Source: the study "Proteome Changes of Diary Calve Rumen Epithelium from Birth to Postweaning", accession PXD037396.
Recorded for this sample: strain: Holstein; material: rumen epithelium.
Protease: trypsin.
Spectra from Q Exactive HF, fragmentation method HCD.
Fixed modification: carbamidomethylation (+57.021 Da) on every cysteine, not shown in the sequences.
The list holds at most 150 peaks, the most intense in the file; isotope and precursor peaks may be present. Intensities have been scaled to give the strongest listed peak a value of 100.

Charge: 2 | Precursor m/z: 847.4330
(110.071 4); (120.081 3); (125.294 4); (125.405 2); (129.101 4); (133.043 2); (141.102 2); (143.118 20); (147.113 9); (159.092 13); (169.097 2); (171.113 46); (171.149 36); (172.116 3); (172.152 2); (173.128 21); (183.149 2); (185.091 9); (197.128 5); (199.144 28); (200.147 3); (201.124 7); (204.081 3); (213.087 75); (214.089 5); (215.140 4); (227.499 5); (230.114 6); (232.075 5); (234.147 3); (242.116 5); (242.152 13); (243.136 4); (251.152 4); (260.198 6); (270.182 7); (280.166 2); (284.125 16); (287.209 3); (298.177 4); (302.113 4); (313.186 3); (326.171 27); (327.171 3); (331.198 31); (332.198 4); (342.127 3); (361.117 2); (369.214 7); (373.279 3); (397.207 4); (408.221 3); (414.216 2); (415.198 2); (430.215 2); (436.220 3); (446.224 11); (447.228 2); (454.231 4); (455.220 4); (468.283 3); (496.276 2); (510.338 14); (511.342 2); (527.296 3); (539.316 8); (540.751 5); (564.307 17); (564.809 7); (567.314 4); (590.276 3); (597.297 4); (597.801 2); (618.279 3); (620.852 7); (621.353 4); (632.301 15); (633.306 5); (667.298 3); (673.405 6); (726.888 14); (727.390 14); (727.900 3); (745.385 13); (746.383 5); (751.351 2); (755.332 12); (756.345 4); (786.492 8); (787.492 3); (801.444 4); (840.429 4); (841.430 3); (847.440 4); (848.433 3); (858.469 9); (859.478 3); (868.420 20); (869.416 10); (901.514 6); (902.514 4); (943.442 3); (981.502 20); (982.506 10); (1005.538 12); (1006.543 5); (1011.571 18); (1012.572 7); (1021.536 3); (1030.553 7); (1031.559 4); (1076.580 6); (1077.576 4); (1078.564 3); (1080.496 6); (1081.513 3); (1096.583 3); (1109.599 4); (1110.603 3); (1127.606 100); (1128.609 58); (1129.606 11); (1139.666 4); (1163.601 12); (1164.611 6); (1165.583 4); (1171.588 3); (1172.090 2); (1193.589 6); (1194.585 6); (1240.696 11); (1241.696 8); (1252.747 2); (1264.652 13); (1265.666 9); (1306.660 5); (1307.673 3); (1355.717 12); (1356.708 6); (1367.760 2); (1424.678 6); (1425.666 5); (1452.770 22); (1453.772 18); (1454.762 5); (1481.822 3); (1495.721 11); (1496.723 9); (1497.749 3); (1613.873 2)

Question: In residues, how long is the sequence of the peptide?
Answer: The peptide is 15 residues long.

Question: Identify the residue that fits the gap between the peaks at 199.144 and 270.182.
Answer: gap=71.038; residue=alanine (A); residue mass=71.037

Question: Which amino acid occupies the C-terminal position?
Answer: Lysine, symbol K.

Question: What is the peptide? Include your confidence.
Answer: VVACTSAFLLWDPSK, probability 0.99

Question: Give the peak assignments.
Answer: imm. F (120.081) | y(1)-H2O (129.101) | imm. C(cam) (133.043) | y(1) (147.113) | imm. W (159.092) | a(2) (171.149) | a(2) M+1 (172.152) | b(2) (199.144) | b(2) M+1 (200.147) | y(2) (234.147) | b(3) (270.182) | y(3)-H2O (313.186) | y(3) (331.198) | int(AFL) (332.198) | int(LWD) (415.198) | b(4) (430.215) | y(4) (446.224) | y(4) M+1 (447.228) | y(5) (632.301) | y(5) M+1 (633.306) | y(6) (745.385) | y(6) M+1 (746.383) | y(7) (858.469) | y(7) M+1 (859.478) | y(8) (1005.538) | y(8) M+1 (1006.543) | y(9) (1076.580) | y(9) M+1 (1077.576) | y(10) (1163.601) | y(10) M+1 (1164.611) | y(11) (1264.652) | y(11) M+1 (1265.666) | y(12) (1424.678) | y(13) (1495.721) | y(13) M+1 (1496.723)

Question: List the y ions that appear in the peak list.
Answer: y1, y2, y3, y4, y5, y6, y7, y8, y9, y10, y11, y12 and y13.

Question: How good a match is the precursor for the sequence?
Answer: The m/z calculates to 847.4345, so the error is -1.8 ppm.

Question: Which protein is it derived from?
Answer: Flavin reductase (NADPH) (BLVRB, P52556), residues 106 to 120.